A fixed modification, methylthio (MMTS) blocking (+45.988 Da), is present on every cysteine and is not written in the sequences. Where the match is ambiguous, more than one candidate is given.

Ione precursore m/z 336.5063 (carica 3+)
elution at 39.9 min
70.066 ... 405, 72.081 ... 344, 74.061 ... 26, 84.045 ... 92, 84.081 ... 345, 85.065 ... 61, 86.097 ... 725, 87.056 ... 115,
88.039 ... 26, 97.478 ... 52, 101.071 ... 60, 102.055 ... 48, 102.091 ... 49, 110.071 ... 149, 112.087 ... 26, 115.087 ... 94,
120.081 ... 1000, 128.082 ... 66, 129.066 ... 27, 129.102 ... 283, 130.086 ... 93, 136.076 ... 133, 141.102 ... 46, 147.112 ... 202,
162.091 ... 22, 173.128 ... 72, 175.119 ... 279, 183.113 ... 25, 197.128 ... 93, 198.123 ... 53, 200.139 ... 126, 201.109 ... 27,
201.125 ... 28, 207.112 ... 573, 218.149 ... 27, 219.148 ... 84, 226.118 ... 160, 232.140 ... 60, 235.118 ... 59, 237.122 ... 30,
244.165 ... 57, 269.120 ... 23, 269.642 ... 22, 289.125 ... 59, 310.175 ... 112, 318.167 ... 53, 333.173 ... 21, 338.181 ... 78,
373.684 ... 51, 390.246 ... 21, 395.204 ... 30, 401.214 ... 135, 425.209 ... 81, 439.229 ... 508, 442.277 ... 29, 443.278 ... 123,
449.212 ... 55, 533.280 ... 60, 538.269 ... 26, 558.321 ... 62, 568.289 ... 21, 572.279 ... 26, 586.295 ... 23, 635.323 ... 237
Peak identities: imm P = 70.07, imm E-H2O = 84.05, imm Q = 101.07, imm E = 102.06, imm H = 110.07, imm R-NH3 = 112.09, imm F = 120.08, y1 = 175.12, y3(2+) = 201.11, y4(2+) = 269.64, y5(2+) = 318.17, y6-NH3(2+) = 373.68, y3 = 401.21, y4 = 538.27, y5 = 635.32
Best hit: FPQPHPER
Match confidence: good, 90%
PTMs: none; Molecular formula: C46H66N14O12; Calculated mass: 1006.4985 Da; Backbone bonds with an ion: 4 of 7; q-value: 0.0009; Species: Saccharomyces cerevisiae

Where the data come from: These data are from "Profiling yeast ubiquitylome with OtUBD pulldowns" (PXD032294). Source organism: Saccharomyces cerevisiae. Sample details: material: whole cell lysate, affinity pulldown eluate; medium: YPD; time: mid-exponential phase. Enzymatic digestion was performed using trypsin. The instrument was Q Exactive.